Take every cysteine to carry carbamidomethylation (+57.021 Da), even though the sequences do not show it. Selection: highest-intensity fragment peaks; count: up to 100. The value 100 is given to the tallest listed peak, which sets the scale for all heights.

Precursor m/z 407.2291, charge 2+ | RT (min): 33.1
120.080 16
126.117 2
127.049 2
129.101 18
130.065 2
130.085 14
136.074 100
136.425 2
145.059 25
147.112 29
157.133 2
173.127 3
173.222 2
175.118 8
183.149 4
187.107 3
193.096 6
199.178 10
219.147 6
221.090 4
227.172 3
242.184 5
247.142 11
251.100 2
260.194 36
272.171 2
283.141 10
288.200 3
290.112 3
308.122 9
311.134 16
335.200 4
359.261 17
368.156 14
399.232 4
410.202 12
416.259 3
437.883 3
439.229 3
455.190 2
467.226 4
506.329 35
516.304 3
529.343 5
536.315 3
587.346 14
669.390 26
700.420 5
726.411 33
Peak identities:
  120.080 immonium F
  127.049 b2-H2O
  129.101 y1-H2O
  130.085 y1-NH3
  136.074 immonium Y
  145.059 b2
  147.112 y1
  193.096 internal GY-CO
  219.147 internal FV-CO
  221.090 internal GY
  242.184 y2-H2O
  247.142 internal FV
  260.194 y2
  283.141 internal YF-CO
  290.112 b3-H2O
  308.122 b3
  311.134 internal YF
  335.200 y5++
  359.261 y3
  368.156 internal GYF
  410.202 internal YFV
  455.190 b4
  467.226 internal GYFV
  506.329 y4
  669.390 y5
  726.411 y6
Peptide: SGYFVLK
Chance of being right: 99%
Monoisotopic mass: 812.4432 Da; Matched intensity: 84%; Bonds covered: 6 of 6; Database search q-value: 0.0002; Measured neutral mass: 812.444 Da

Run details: The enzyme used for digestion was trypsin. Mass spectrometer Orbitrap Exploris 480, fragmentation HCD.